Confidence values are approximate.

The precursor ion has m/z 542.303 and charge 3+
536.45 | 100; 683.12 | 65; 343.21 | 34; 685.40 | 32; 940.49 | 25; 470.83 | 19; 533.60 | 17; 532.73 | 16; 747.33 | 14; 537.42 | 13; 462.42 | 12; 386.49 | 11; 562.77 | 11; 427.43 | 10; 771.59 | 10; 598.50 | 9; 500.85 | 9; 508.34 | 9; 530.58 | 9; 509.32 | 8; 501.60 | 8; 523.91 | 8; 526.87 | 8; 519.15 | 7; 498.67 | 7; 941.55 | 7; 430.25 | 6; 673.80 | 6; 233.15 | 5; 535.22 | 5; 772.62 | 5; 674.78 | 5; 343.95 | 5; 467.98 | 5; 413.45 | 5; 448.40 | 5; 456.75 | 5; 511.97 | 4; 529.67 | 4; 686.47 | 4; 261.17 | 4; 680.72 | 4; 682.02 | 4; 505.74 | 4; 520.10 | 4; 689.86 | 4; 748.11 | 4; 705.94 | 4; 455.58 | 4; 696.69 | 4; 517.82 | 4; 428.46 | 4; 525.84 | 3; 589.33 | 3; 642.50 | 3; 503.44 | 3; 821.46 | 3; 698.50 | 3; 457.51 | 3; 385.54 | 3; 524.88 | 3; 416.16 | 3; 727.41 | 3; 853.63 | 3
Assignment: LFPHLFGQPSAALAR, probability 0.75
Peaks accounted for:
536.45: precursor-H2O^3+
683.12: y13^2+
343.21: y7^2+
685.40: y7
940.49: b8
470.83: b8^2+
562.77: b10^2+
598.50: b11^2+
941.55: b8 isotope
430.25: y4
233.15: a2
686.47: y7 isotope
261.17: b2

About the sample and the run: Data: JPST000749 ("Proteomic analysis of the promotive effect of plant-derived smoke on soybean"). Recorded for this sample: organism: Glycine max (soybean). Digested with trypsin. Instrument used: LTQ Orbitrap. Expect fragment mass errors of up to 0.5 m/z.